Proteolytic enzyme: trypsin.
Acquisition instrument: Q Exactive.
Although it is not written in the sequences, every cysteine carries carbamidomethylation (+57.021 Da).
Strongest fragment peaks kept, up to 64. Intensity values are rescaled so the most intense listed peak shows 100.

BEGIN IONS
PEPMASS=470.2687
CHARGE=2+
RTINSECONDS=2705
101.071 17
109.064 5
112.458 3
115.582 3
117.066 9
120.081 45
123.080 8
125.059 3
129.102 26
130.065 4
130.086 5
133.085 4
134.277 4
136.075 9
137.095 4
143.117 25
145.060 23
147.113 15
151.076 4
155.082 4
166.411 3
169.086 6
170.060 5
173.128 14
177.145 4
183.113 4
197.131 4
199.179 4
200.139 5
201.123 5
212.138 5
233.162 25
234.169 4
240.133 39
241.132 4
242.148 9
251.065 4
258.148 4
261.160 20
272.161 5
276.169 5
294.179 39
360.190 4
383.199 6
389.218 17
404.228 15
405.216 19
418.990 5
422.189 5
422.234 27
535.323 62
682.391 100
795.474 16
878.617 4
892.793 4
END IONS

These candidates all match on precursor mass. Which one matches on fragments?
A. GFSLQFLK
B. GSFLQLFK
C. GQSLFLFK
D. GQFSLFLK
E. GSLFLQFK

Best fit: E

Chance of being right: 0.99
Matched peaks: immonium Q = 101.071; a2 = 117.066; immonium F = 120.081; y1-H2O = 129.102; y1-NH3 = 130.086; b2 = 145.060; y1 = 147.113; int. SL-CO = 173.128; int. SL-H2O = 183.113; int. SL = 201.123; int. LF-CO = 233.162; b3-H2O = 240.133; int. LQ = 242.148; b3 = 258.148; int. LF = 261.160; y2-H2O = 276.169; y2 = 294.179; int. FLQ = 389.218; y3-H2O = 404.228; b4 = 405.216; y3 = 422.234; y4 = 535.323; y5 = 682.391; y6 = 795.474